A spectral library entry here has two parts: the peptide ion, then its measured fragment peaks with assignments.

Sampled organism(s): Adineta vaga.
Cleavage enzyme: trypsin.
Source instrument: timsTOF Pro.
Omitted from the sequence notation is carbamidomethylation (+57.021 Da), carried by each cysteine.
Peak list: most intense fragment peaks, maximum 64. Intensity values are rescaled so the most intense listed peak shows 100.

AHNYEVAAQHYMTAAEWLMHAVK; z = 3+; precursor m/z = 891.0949
```
371.240 | 5
411.224 | 4
454.279 | 4 = y4
486.207 | 4 = b4
488.289 | 8
511.252 | 7
574.384 | 5
601.372 | 10
607.313 | 4
691.330 | 4
786.383 | 4
804.406 | 6
844.414 | 4 = y14^2
884.482 | 6 = y7
968.143 | 4
968.766 | 5
984.448 | 7 = b9
1013.531 | 5 = y8
1084.563 | 5 = y9
1121.516 | 6 = b10
1137.573 | 5 = y10-H2O
1155.591 | 4 = y10
1178.570 | 20
1284.578 | 7 = b11
1406.700 | 6
1415.613 | 5 = b12
1460.761 | 4
1516.672 | 4 = b13
1518.787 | 6
1658.750 | 4 = b15
1688.807 | 3
1763.891 | 6
1779.920 | 25
1873.949 | 6
1957.960 | 5 = y17
2059.015 | 5
2086.938 | 4 = b18
2186.058 | 9 = y19
2348.105 | 8
2354.057 | 8
2426.082 | 9 = b21
2445.125 | 4 = y21-H2O
2463.156 | 30 = y21
2600.219 | 13 = y22
2654.240 | 15
2671.258 | 100 = parent
2671.373 | 8
2689.278 | 6
2802.412 | 13
2901.418 | 5
3014.520 | 15
3113.585 | 14
3241.620 | 9
3312.656 | 9
3413.713 | 13
3559.764 | 4
3658.683 | 4
3816.923 | 8
3947.990 | 6
4228.170 | 7
4460.454 | 4
4709.138 | 6
4771.073 | 4
5000.000 | 60
```
Reliability: 99%